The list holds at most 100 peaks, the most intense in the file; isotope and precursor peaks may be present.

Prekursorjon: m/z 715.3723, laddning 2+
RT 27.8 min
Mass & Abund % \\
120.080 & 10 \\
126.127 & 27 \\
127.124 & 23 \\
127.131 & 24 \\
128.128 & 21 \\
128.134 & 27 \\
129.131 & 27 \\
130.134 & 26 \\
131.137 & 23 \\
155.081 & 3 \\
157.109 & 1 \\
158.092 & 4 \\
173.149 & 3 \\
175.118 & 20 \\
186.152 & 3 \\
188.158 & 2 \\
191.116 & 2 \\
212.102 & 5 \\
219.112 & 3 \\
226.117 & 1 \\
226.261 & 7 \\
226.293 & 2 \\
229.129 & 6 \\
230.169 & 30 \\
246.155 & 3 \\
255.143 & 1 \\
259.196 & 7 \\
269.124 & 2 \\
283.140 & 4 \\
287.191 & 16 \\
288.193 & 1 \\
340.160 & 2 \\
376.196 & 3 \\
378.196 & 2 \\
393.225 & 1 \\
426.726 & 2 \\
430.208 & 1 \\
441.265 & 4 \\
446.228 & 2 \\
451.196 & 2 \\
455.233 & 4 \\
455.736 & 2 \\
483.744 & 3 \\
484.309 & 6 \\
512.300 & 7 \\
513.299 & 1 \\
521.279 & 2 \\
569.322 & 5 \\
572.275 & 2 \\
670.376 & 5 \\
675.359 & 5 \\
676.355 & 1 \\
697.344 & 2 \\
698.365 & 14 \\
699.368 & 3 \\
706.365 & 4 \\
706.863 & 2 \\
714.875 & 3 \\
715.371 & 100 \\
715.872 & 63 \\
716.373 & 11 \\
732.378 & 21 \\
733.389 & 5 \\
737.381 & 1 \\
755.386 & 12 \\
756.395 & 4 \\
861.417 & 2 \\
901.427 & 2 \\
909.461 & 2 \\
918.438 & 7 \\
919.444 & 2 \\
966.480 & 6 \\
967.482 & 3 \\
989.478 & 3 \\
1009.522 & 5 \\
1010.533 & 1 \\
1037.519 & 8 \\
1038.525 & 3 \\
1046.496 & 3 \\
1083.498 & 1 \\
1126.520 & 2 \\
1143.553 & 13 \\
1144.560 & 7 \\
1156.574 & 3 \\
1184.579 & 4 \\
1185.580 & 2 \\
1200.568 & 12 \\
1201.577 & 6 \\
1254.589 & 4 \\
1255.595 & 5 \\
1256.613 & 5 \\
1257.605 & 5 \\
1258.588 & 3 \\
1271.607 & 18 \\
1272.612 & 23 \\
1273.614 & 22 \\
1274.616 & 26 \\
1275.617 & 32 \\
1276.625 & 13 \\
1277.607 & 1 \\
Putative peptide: (tmt)-GPGAGEGPGGAFAR (prob. 0.99)
Elemental formula: C59[13C]4H97N18[15N]O19
Precursor error: -0.9 ppm
Intensity explained: 74%
Bond coverage: 12 of 13
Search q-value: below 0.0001
Interpreted peaks: 120.080 (immonium F), 126.127 (reporter), 127.124 (reporter), 127.131 (reporter), 128.128 (reporter), 128.134 (reporter), 129.131 (reporter), 130.134 (reporter), 131.137 (reporter), 155.081 (int. PG), 157.109 (y1-H2O), 158.092 (y1-NH3), 175.118 (y1), 191.116 (int. AF-CO), 212.102 (int. GPG), 219.112 (int. AF), 226.117 (int. PGA), 229.129 (y2-NH3), 230.169 (whole tag), 246.155 (y2), 259.196 (a1), 269.124 (int. GPGG), 283.140 (int. PGAG), 287.191 (b1), 288.193 (b1 13C), 376.196 (y3-NH3), 393.225 (y3), 430.208 (int. PGGAF), 441.265 (b3), 484.309 (a4), 512.300 (b4), 513.299 (b4 13C), 521.279 (y5), 569.322 (b5), 572.275 (y13(2+)), 675.359 (y7), 698.365 (b6), 699.368 (b6 13C), 706.365 (precursor-H2O(2+)), 706.863 (precursor-H2O(2+) 13C), 715.371 (precursor(2+)), 715.872 (precursor(2+) 13C), 716.373 (precursor(2+) 13C2), 732.378 (y8), 737.381 (b7-H2O), 755.386 (b7), 756.395 (b7 13C), 861.417 (y9), 909.461 (b9), 918.438 (y10), 919.444 (y10 13C), 966.480 (b10), 967.482 (b10 13C), 989.478 (y11), 1009.522 (a11), 1010.533 (a11 13C), 1037.519 (b11), 1038.525 (b11 13C), 1046.496 (y12), 1126.520 (y13-NH3), 1143.553 (y13), 1144.560 (y13 13C), 1184.579 (b12), 1185.580 (b12 13C)

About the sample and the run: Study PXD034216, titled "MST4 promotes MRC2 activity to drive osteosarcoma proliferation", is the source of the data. The material is from Homo sapiens. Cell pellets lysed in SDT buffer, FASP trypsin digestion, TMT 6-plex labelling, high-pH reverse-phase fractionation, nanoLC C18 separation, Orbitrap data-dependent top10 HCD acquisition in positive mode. Recorded for this sample: strain: SaOS-2; material: osteosarcoma cells; tmt mix: MST4 overexpression and empty vector control, three replicates each. Protease for the digest: trypsin. Instrument: Orbitrap Fusion; fragmentation: HCD.